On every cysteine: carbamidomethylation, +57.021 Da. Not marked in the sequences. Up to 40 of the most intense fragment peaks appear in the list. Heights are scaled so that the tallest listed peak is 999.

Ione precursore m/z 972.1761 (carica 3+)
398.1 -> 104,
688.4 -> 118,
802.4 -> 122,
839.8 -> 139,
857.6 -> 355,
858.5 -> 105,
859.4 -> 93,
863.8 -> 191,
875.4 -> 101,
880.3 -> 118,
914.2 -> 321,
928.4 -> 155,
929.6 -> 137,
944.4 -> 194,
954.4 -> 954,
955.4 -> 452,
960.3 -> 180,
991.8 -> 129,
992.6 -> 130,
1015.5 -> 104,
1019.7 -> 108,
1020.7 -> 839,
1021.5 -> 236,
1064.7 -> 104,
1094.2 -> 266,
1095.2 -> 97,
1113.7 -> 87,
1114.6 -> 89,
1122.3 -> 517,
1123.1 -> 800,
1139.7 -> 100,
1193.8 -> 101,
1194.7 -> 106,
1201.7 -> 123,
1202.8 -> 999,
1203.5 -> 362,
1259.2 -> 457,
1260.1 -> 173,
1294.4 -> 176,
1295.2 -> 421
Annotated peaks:
688.4 y6
857.6 y16++
914.2 y17++ +L
1020.7 y20++ +GGV
1094.2 y21++ +F
1122.3 y22++ +G
1202.8 y23++ +C
802.4 y23+++
1259.2 y24++ +L
839.8 y24+++
863.8 y25+++ +A
398.1 b3 +YYA
875.4 b7
1201.7 b11
1064.7 b20++
1193.8 y23-H2O++
1113.7 y22-H2O++ or b21++
Shortlist:
- YYALCGFGGVLSCGLTHTAVVPLDLVK[+4.0251] (confidence 90%)
Mods: a SILAC label on K27 | Molecular formula: C133H204[2H]4N32O37S2 | Calculated monoisotopic mass: 2913.5071 Da | Error: -0.2 ppm | Taxon: Homo sapiens | Precursor neutral mass: 2913.506 Da

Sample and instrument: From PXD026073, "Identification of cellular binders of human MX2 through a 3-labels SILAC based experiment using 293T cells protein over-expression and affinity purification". The sample comes from Homo sapiens. Sample conditions: strain: 293T; material: cell lysate; extract: streptavidin affinity purification. The peptides come from proteins digested with trypsin. Data were collected on LTQ Orbitrap Velos. Fragment m/z values are accurate only to about 0.5.